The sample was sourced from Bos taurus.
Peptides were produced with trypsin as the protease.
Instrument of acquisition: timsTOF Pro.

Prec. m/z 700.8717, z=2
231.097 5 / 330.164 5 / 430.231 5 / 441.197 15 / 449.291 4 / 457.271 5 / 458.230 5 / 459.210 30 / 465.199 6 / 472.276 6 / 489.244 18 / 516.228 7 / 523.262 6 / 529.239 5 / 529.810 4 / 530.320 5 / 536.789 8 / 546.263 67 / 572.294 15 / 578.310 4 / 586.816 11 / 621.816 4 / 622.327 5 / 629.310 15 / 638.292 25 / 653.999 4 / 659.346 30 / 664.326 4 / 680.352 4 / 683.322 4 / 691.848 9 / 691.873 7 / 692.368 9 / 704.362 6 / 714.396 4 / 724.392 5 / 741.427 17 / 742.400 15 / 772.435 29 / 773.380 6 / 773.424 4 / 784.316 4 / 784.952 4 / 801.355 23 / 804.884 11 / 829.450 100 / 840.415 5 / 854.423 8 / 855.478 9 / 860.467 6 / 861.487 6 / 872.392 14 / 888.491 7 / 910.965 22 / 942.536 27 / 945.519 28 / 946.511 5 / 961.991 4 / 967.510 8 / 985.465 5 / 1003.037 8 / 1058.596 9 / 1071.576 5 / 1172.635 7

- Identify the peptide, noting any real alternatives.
    DITEIGLLGAQDR | 0.99

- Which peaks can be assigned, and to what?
  internal TE: 231.097
b(3): 330.164
b(4)-H2O: 441.197
b(4): 459.210
y(4): 489.244
y(5)-NH3: 529.239
y(5): 546.263
b(5): 572.294
y(11)-NH3++: 578.310
y(11)++: 586.816
b(6): 629.310
y(6): 659.346
parent-H2O++: 691.873
parent-NH3++: 692.368
b(7)-H2O: 724.392
b(7): 742.400
y(7): 772.435
y(8): 829.450
b(8): 855.478
y(9): 942.536
y(10): 1071.576
y(11): 1172.635

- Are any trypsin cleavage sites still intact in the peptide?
  Zero missed sites.